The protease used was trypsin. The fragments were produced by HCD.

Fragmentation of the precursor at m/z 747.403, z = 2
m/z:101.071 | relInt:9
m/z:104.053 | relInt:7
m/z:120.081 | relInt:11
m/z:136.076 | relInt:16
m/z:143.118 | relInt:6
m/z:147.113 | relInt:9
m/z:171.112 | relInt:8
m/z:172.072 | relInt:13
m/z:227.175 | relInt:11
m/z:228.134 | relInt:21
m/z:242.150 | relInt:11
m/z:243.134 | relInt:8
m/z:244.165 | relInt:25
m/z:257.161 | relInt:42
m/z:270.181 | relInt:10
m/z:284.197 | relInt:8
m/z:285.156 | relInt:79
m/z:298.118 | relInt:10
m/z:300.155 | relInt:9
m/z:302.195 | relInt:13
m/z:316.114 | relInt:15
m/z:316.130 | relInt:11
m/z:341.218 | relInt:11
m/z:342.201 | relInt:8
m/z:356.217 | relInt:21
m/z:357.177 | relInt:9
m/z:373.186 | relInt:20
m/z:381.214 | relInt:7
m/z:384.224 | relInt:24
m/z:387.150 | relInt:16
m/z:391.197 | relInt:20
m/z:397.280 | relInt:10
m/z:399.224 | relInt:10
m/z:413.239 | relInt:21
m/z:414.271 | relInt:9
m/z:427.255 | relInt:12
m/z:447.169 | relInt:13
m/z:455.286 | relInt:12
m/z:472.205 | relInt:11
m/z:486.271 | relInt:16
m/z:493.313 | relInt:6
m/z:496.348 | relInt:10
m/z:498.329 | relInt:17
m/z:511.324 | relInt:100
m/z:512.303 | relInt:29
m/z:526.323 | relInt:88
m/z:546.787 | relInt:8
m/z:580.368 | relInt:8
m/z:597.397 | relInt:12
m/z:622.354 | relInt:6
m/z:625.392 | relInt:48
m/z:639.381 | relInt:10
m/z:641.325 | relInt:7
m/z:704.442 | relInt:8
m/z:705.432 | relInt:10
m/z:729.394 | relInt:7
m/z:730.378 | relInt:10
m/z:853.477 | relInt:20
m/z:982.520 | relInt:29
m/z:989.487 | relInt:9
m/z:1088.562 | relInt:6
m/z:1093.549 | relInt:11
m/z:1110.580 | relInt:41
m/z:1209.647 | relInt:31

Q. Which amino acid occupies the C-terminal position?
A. Lysine, K.

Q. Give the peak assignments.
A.
147.11: y1 +K
414.27: y4 +PGL
511.32: y5 +P
639.38: y6 +Q
853.48: y8 +DV
982.52: y9 +E
1110.58: y10 +Q
1209.65: y11 +V
172.07: b2 +[Carbamyl]-AG
285.16: b3 +I
384.22: b4 +V
641.33: b6 +QE
622.35: y6-NH3
1093.55: y10-NH3
546.79: y10-H2O++
257.16: a3
270.18: internal-GIV
341.22: internal-IVQ
357.18: internal-VQE
472.21: internal-VQED
101.07: imm Q

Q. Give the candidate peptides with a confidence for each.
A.
#1 [Carbamyl]-AGIVQEDVQPPGLK (99%)

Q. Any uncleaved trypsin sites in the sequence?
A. The peptide contains none.